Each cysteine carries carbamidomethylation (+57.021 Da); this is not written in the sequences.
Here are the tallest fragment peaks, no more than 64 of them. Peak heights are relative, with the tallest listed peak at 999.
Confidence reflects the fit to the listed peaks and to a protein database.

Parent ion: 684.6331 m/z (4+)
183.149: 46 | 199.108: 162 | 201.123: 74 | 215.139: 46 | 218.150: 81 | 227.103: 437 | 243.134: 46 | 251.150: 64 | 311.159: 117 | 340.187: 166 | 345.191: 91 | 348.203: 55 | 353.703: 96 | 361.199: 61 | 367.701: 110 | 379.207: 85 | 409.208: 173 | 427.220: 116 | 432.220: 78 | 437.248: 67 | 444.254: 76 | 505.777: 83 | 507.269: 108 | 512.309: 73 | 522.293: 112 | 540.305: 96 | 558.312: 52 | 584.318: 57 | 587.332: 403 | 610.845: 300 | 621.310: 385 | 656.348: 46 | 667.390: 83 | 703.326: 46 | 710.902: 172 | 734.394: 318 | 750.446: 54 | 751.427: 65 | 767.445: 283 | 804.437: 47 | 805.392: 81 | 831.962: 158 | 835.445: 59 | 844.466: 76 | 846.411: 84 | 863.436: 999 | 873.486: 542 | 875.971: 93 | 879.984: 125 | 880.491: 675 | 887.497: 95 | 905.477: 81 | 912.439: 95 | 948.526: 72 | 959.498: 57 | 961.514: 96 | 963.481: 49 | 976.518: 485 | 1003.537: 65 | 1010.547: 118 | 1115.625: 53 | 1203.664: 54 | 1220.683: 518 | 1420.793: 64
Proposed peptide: HLQQNIEIPEISLPIHPMITNVAK (99%)
Precursor error: +7.0 ppm
Matched intensity: 81%
Bonds covered: 15 of 23
From protein: Cytoplasmic dynein 1 heavy chain 1 (DYNC1H1, Q14204)
Protein positions: 195-218
Residues the ladder does not order: H1-L2, P14-I15, P17-V22, A23-K24
Assigned peaks: 199.108 (internal PE-CO); 201.123 (y2-NH3); 215.139 (internal IT); 218.150 (y2); 227.103 (internal PE); 243.134 (internal IE); 251.150 (b2); 311.159 (b5++); 340.187 (internal EIP); 348.203 (internal PIH); 361.199 (b3-H2O); 367.701 (b6++); 379.207 (b3); 427.220 (internal PEIS); 432.220 (b7++); 437.248 (y8++); 505.777 (y9++); 507.269 (b4); 540.305 (internal PEISL); 587.332 (y16+++); 610.845 (y11++); 621.310 (b5); 656.348 (internal PMITNV); 667.390 (y12++); 710.902 (y13++); 734.394 (b6); 767.445 (y14++); 831.962 (y15++); 835.445 (a7); 846.411 (b7-NH3); 863.436 (b7); 873.486 (y8); 880.491 (y16++); 948.526 (a8); 959.498 (b8-NH3); 976.518 (b8); 1010.547 (y9); 1203.664 (y11-NH3); 1220.683 (y11); 1420.793 (y13)

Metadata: Sample species: Homo sapiens. The sample: run type: fraction series; material: cell lysate tryptic digest; method: 2D SCX-RP UHPLC-MS/MS, short gradients; fraction: SCX 500 mM salt step. The peptide ions were fragmented by HCD.